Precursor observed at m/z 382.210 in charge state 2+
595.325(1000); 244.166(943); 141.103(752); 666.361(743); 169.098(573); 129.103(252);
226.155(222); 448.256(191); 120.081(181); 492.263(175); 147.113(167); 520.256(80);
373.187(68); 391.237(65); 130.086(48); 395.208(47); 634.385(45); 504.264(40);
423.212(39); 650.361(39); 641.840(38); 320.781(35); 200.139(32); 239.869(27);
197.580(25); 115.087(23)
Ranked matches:
  PAFGFPK (prob. 99%)
Chemical formula: C39H54N8O8
Intensity explained: 93%
Bonds covered: 6 of 6
From protein: E3 ubiquitin-protein ligase UBR2 (UBR2, Q8IWV8)
Position in protein: 82-88
Organism: Homo sapiens
Residues the ladder does not order: none
Annotated peaks: 120.081 Imm-F | 129.103 y1-18 | 130.086 y1-17 | 141.103 a2 | 147.113 y1 | 169.098 b2 | 226.155 y2-18 | 244.166 y2 | 373.187 b4 | 391.237 y3 | 448.256 y4 | 492.263 a5 | 520.256 b5 | 595.325 y5 | 666.361 y6

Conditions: Organism(s): Homo sapiens. Fragmentation method: HCD.